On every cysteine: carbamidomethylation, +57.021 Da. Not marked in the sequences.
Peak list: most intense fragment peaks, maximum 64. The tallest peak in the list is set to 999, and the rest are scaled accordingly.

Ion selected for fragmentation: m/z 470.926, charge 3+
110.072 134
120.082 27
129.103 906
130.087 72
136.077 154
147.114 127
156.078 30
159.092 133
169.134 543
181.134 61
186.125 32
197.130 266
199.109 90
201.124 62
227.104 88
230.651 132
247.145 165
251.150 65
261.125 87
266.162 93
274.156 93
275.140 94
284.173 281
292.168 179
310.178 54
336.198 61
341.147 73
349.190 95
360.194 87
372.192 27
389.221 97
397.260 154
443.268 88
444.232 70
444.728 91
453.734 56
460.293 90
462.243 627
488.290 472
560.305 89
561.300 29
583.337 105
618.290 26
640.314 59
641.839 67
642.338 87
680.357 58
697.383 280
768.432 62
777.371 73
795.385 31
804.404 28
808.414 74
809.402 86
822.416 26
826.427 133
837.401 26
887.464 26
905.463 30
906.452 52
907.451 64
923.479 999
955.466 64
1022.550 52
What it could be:
1) KYPVPENWLHK (near certain)
Mods: none | Matched intensity: 84% | Cleavages seen: 10 of 10 | Protein's organism: Homo sapiens | Residues whose order the peaks leave open: none
Peak identities:
110.072 134 immonium H
120.082 27 unassigned
129.103 906 y1-H2O
130.087 72 y1-NH3
136.077 154 immonium Y
147.114 127 y1
156.078 30 unassigned
159.092 133 immonium W
169.134 543 internal PV-CO
181.134 61 unassigned
186.125 32 unassigned
197.130 266 internal PV
199.109 90 internal PE-CO
201.124 62 unassigned
227.104 88 internal PE
230.651 132 unassigned
247.145 165 unassigned
251.150 65 internal LH
261.125 87 internal YP
266.162 93 y2-H2O
274.156 93 b2-H2O
275.140 94 b2-NH3
284.173 281 y2
292.168 179 b2
310.178 54 unassigned
336.198 61 unassigned
341.147 73 internal PEN
349.190 95 unassigned
360.194 87 internal YPV
372.192 27 b3-NH3
389.221 97 b3
397.260 154 y3
443.268 88 unassigned
444.232 70 unassigned
444.728 91 unassigned
453.734 56 y7-NH3^2
460.293 90 a4
462.243 627 y7^2
488.290 472 b4
560.305 89 y9^2
561.300 29 unassigned
583.337 105 y4
618.290 26 unassigned
640.314 59 internal PENWL
641.839 67 y10^2
642.338 87 y10^2 13C
680.357 58 y5-NH3
697.383 280 y5
768.432 62 unassigned
777.371 73 internal PENWLH
795.385 31 unassigned
804.404 28 unassigned
808.414 74 y6-H2O
809.402 86 y6-NH3
822.416 26 unassigned
826.427 133 y6
837.401 26 unassigned
887.464 26 unassigned
905.463 30 y7-H2O
906.452 52 y7-NH3
907.451 64 unassigned
923.479 999 y7
955.466 64 unassigned
1022.550 52 y8

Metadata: Sample: Homo sapiens. The experiment used HCD for fragmentation.